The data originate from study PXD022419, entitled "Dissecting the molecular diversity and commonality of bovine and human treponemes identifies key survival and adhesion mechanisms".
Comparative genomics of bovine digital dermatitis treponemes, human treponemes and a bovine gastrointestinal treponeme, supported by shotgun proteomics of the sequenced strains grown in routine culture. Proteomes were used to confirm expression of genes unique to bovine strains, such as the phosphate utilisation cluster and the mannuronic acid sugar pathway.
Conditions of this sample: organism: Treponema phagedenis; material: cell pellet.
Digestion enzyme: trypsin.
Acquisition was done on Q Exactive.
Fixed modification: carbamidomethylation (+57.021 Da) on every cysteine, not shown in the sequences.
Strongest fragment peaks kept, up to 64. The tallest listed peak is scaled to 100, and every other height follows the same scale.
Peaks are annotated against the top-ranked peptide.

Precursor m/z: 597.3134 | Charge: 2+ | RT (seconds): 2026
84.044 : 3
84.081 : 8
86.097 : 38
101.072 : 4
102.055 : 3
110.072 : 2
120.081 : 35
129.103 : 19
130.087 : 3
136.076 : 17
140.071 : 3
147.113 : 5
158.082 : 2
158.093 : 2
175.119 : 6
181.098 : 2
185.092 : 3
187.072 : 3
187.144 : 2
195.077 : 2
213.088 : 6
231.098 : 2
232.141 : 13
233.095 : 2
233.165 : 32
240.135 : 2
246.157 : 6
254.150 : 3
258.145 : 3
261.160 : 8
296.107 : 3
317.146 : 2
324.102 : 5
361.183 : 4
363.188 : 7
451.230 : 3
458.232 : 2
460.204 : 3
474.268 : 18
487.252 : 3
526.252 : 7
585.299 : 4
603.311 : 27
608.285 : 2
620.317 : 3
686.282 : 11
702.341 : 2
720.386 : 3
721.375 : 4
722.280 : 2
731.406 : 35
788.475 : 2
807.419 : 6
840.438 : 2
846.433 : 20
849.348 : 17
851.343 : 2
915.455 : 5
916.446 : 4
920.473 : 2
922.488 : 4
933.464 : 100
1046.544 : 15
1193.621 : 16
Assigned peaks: 84.04 (E-H2O immonium), 84.08 (K-NH3 immonium), 86.10 (L/I immonium), 102.06 (E immonium), 120.08 (F immonium), 158.09 (y1-NH3+), 175.12 (y1+), 187.07 (internal EG), 232.14 (y2+), 233.17 (a2+), 240.14 (internal KE-H2O), 258.15 (internal KE), 261.16 (b2+), 361.18 (y3+), 458.23 (y8-H2O++), 460.20 (internal SDKE), 474.27 (y4+), 585.30 (y5-H2O+), 603.31 (y5+), 702.34 (b6-H2O+), 731.41 (y6+), 846.43 (y7+), 915.46 (y8-H2O+), 916.45 (y8-NH3+), 933.46 (y8+), 1046.54 (y9+), 1193.62 (parent+)
Peptide call: FLSDKELEGR, 99%
Calculated mass: 1192.6088 Da
Explained intensity: 70%
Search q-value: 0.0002
Source protein: MotB (motB, Q56332)
Position in protein: 147-156
Observed mass: 1192.612 Da
Stretches of unproven order: none
Probable co-eluting peptide: ETIYCYSEK (2+, m/z 596.76): 147.11 (y1+), 231.10 (b2+), 363.19 (y3+), 526.25 (y4+), 686.28 (y5+), 849.35 (y6+)